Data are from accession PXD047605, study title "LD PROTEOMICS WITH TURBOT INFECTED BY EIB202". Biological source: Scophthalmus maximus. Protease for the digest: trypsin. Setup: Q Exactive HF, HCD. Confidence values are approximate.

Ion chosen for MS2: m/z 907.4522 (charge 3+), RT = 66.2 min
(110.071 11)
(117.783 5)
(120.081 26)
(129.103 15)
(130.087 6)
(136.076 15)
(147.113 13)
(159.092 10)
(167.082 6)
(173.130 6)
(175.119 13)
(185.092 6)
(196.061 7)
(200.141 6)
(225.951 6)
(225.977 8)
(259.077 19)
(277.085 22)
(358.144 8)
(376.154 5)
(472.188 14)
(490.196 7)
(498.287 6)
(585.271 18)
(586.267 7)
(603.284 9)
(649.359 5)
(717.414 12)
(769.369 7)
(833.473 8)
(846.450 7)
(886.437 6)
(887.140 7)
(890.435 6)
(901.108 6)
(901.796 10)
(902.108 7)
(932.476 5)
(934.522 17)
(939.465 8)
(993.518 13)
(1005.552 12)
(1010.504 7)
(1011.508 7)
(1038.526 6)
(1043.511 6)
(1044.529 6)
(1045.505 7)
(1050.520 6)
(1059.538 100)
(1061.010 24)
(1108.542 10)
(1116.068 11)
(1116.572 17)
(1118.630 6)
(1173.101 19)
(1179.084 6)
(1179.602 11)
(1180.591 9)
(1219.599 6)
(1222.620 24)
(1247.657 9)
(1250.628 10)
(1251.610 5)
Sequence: EM[Oxidation]VNLPGTRPEMVAADFEGVTEALK
Confidence: 90%
PTMs: oxidation on M2 | Error: +5.5 ppm | Intensity explained: 56% | Bonds covered: 11 of 24 | Order not shown by the fragments: E1-M2, P6-V13, G19-L24
Matched peaks: 120.081 -> imm F, 129.103 -> y(1)-H2O, 130.087 -> y(1)-NH3, 147.113 -> y(1), 259.077 -> b(2)-H2O, 277.085 -> b(2), 358.144 -> b(3)-H2O, 376.154 -> b(3), 472.188 -> b(4)-H2O, 490.196 -> b(4), 585.271 -> b(5)-H2O, 603.284 -> b(5), 717.414 -> y(7), 846.450 -> y(8), 993.518 -> y(9), 1050.520 -> y(20)-H2O^2, 1059.538 -> y(20)^2, 1108.542 -> y(10), 1116.068 -> y(21)^2, 1116.572 -> y(21)^2+i, 1173.101 -> y(22)^2, 1179.602 -> y(11), 1222.620 -> y(23)^2, 1250.628 -> y(12)